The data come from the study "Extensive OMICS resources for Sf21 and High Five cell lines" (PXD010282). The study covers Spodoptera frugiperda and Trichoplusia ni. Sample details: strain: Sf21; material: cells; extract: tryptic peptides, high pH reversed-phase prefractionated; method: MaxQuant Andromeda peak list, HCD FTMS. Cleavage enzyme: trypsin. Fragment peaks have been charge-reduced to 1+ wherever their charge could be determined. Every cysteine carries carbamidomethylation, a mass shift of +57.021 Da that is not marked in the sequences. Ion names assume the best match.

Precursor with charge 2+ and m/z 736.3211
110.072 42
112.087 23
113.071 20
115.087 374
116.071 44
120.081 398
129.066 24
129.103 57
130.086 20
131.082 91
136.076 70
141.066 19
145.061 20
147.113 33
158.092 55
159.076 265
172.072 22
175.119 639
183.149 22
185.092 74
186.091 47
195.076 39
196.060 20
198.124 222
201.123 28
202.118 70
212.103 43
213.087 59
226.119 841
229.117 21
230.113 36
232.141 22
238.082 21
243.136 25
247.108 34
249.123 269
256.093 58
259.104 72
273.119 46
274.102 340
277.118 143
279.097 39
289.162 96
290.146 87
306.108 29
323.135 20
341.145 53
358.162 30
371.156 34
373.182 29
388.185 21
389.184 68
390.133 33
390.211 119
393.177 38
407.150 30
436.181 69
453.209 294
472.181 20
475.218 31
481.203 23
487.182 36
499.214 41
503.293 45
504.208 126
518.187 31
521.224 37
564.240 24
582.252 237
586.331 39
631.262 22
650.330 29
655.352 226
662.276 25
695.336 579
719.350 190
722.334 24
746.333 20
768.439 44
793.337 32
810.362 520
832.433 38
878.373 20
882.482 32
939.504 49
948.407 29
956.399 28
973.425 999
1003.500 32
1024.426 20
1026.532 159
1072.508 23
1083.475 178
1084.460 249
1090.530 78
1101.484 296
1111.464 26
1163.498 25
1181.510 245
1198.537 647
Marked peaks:
m/z 175.119: y1+ +R
m/z 290.146: y2+ +D
m/z 453.209: y3+ +Y
m/z 582.252: y4+ +E
m/z 695.336: y5+ +L
m/z 810.362: y6+ +D
m/z 973.425: y7+ +Y
m/z 1101.484: y8+ +Q
m/z 1198.537: y9+ +P
m/z 159.076: b2+ +TG
m/z 274.102: b3+ +D
m/z 371.156: b4+ +P
m/z 499.214: b5+ +Q
m/z 662.276: b6+ +Y
m/z 158.092: y1-NH3+
m/z 273.119: y2-NH3+
m/z 436.181: y3-NH3+
m/z 564.240: y4-H2O+
m/z 793.337: y6-NH3+
m/z 956.399: y7-NH3+
m/z 1083.475: y8-H2O+
m/z 1084.460: y8-NH3+
m/z 1181.510: y9-NH3+
m/z 141.066: b2-H2O+
m/z 256.093: b3-H2O+
m/z 481.203: b5-H2O+
m/z 131.082: a2+
m/z 185.092: int DP-CO
m/z 198.124: int PQ-CO
m/z 201.123: int DL-CO
m/z 213.087: int DP
m/z 226.119: int PQ
m/z 229.117: int DL
m/z 243.136: int LE
m/z 279.097: int YD
m/z 341.145: int DPQ
m/z 358.162: int DLE
m/z 389.184: int PQY
m/z 504.208: int DPQY
m/z 521.224: int YDLE
m/z 746.333: int PQYDLE
m/z 112.087: imm(R-NH3)
m/z 136.076: imm(Y)
Top hit: TGDPQYDLEYDR
Certainty: 99%
Modifications: none | Chemical formula: C63H90N16O25 | Calculated mass: 1470.6263 Da | Share of listed intensity explained: 69% | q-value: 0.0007 | Measured neutral mass: 1470.628 Da